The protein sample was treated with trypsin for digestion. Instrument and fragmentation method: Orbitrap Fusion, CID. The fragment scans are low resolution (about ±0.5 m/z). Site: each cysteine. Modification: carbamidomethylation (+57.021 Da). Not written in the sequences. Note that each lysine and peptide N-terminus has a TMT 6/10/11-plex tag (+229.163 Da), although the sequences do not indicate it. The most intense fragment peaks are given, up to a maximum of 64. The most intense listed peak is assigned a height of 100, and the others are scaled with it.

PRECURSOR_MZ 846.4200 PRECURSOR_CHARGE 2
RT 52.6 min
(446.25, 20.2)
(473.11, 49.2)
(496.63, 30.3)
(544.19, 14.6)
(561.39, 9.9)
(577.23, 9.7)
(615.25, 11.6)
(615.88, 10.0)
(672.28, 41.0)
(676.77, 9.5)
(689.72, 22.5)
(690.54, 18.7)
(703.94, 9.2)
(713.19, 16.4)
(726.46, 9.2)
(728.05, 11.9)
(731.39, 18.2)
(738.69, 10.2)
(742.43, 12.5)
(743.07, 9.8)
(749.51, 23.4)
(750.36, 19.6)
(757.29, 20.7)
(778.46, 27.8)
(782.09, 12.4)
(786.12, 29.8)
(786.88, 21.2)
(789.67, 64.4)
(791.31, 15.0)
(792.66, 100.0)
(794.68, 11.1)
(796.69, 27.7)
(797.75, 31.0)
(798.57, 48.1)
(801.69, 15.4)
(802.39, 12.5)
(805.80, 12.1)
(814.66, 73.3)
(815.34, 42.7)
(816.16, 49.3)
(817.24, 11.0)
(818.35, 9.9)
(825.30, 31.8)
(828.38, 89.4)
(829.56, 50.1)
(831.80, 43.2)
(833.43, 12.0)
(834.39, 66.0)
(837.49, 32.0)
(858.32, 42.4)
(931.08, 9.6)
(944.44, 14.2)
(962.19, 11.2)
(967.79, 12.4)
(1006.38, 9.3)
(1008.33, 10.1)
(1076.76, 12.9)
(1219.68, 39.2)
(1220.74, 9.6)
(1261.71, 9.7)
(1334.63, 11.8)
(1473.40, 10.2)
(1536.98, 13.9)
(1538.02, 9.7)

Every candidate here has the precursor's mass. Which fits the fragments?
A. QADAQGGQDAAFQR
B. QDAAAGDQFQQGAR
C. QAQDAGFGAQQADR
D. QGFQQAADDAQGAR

Pick B, QDAAAGDQFQQGAR. Compare the matched b and y ions: 5 for A, 10 for B, 4 for C and 4 for D.

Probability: 99%
Ion assignments: b2+ (473.11); b3+ (544.19); b4+ (615.25); b6-NH3+ (726.46); y7+ (834.39); precursor-H2O++ (837.49); b7+ (858.32); y9+ (1006.38); y12+ (1219.68); y12+ M+1 (1220.74); b10+ (1261.71); y13+ (1334.63)